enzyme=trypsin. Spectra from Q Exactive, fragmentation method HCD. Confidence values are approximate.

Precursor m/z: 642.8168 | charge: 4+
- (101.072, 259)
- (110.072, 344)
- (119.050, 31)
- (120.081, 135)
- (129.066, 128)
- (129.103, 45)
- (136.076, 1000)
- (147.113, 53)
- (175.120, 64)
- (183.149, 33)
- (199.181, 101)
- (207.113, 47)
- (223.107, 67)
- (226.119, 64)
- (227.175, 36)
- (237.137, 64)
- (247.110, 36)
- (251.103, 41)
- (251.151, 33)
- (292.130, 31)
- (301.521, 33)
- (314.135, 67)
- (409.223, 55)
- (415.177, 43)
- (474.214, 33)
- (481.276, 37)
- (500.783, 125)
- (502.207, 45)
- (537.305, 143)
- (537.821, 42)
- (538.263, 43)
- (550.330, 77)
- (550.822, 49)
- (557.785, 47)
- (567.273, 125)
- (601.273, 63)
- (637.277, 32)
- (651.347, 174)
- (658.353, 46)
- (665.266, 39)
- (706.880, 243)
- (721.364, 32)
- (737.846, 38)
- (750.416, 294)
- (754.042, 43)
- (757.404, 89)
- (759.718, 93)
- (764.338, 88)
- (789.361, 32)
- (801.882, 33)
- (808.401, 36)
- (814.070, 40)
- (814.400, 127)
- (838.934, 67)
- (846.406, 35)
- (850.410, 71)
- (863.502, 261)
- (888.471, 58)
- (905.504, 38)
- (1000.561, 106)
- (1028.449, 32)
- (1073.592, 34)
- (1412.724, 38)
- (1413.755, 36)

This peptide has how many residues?
Number of residues: 22.

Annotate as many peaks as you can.
175.12	y1
409.22	y3
538.26	y4
651.35	y5
750.42	y6
863.50	y7
1000.56	y8
500.78	y8(2+)
658.35	y11(2+)
706.88	y12(2+)
757.40	y13(2+)
838.93	y14(2+)
888.47	y15(2+)
759.72	y19(3+)
814.07	y20(3+)
129.07	b2
292.13	b3
101.07	a2
223.11	YS-CO internal
237.14	HV internal
251.10	YS internal
251.15	HL internal
314.14	PTD internal
415.18	YNH internal
502.21	SYNH internal
110.07	imm. H
136.08	imm. Y

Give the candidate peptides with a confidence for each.
#1 GAYSYNHVYTPTDVHLVIEYAR [0.99]

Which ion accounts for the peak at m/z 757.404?
m/z 757.404 is y13(2+): the last 13 residues (TPTDVHLVIEYAR), charge 2+.

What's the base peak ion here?
m/z 136.076 is assigned as imm. Y, that is, the immonium ion of tyrosine.

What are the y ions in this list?
y1, y3, y4, y5, y6, y7, y8, y11, y12, y13, y14, y15, y19 and y20.